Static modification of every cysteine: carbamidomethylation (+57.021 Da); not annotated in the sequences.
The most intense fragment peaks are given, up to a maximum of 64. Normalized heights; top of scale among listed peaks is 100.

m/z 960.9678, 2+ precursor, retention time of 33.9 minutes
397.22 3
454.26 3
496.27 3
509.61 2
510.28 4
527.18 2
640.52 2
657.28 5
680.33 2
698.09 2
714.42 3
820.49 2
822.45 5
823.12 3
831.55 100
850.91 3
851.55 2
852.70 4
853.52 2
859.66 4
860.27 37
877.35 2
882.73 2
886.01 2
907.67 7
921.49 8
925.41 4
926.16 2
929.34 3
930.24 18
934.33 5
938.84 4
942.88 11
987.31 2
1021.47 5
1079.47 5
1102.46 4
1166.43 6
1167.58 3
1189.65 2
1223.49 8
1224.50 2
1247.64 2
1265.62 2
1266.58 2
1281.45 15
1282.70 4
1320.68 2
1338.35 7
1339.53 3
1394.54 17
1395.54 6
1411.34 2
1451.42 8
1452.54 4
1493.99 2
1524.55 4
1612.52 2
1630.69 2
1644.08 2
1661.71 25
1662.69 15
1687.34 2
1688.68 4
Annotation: -
Proposed peptides: unknown
Observed mass: 1919.921 Da

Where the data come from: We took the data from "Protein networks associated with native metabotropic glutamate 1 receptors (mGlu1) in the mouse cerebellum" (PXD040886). Organism: Mus musculus. Peptides were produced with trypsin as the protease. Which instrument and fragmentation? LTQ Orbitrap and CID. MS2 resolution: low (0.5 m/z tolerance).